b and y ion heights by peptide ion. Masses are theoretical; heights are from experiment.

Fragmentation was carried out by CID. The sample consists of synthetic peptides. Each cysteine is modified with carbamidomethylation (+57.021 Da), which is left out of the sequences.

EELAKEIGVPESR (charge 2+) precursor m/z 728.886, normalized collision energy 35
259.092; 6 b2
262.151; 23 y2
350.679; 1 b6^2
372.177; 8 b3
379.214; 1 y7^2
391.194; 1 y3
407.221; 1 b7^2
443.214; 7 b4
485.266; 1 b9^2
488.246; 100 y4
507.783; 13 y9^2
543.301; 11 y10^2
571.309; 5 b5
587.315; 17 y5
598.314; 8 b11^2
599.843; 19 y11^2
644.336; 97 y6
664.364; 23 y12^2
700.351; 21 b6
757.420; 75 y7
813.435; 22 b7
870.457; 5 b8
886.463; 96 y8
969.525; 32 b9
1014.558; 33 y9
1066.578; 1 b10
1085.595; 13 y10
1195.620; 9 b11
1198.679; 2 y11
1282.652; 1 b12
1327.722; 1 y12

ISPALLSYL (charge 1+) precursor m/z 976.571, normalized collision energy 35
295.165; 2 y2
369.213; 3 b4
482.297; 24 b5
495.281; 1 y4
595.381; 24 b6
608.365; 3 y5
679.403; 3 y6
682.413; 13 b7
776.455; 60 y7
845.477; 100 b8
863.487; 5 y8

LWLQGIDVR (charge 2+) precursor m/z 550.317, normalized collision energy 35
175.119; 2 y1
251.653; 1 y4^2
274.187; 27 y2
280.164; 1 y5^2
300.171; 58 b2
344.193; 1 y6^2
389.214; 15 y3
400.735; 5 y7^2
413.255; 18 b3
493.775; 10 y8^2
502.298; 5 y4
541.313; 20 b4
559.320; 36 y5
598.335; 2 b5
687.378; 39 y6
711.419; 10 b6
800.462; 100 y7
826.446; 20 b7
925.514; 3 b8
986.542; 1 y8

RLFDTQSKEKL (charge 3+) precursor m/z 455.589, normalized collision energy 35
130.602; 1 y2^2
132.102; 2 y1
195.123; 2 y3^2
209.134; 1 b3^2
259.171; 1 y4^2
260.197; 5 y2
270.192; 4 b2
302.687; 6 y5^2
317.171; 7 b5^2
366.716; 3 y6^2
381.201; 3 b6^2
389.239; 5 y3
417.240; 100 y7^2
417.261; 100 b3
424.717; 2 b7^2
488.764; 2 b8^2
517.334; 5 y4
532.288; 98 b4
548.288; 1 y9^2
553.285; 12 b9^2
604.366; 32 y5
617.333; 40 b10^2
633.336; 11 b5
732.425; 3 y6
761.394; 5 b6
833.473; 1 y7
848.426; 3 b7
948.500; 1 y8
976.521; 2 b8
1095.568; 1 y9
1105.564; 1 b9

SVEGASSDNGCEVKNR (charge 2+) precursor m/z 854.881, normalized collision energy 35
289.162; 13 y2
316.150; 1 b3
373.172; 2 b4
417.257; 20 y3
444.209; 3 b5
488.735; 10 y8^2
516.325; 26 y4
531.241; 3 b6
546.249; 1 y9^2
589.765; 7 y10^2
618.273; 1 b7
633.281; 21 y11^2
645.368; 7 y5
668.799; 8 y12^2
697.310; 73 y13^2
710.804; 1 b14^2
733.300; 16 b8
761.831; 68 y14^2
767.826; 1 b15^2
805.398; 12 y6
811.365; 7 y15^2
847.343; 15 b9
862.420; 20 y7
904.364; 2 b10
976.463; 100 y8
1064.395; 1 b11
1091.490; 26 y9
1178.522; 45 y10
1193.438; 5 b12
1265.554; 48 y11
1292.506; 5 b13
1336.591; 8 y12
1393.612; 12 y13
1420.601; 3 b14
1522.655; 5 y14
1534.644; 4 b15
1621.724; 1 y15

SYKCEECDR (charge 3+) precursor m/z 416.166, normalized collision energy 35
145.577; 1 y2^2
175.119; 5 y1
190.102; 1 b3^2
225.592; 3 y3^2
251.103; 11 b2
270.118; 2 b4^2
290.113; 5 y4^2
290.146; 5 y2
334.639; 3 b5^2
354.634; 2 y5^2
379.198; 3 b3
399.160; 22 b6^2
434.650; 3 y6^2
450.177; 23 y3
498.697; 100 y7^2
536.689; 3 b8^2
539.228; 3 b4
579.219; 6 y4
580.229; 15 y8^2
668.271; 2 b5
708.262; 1 y5
797.313; 1 b6
868.292; 1 y6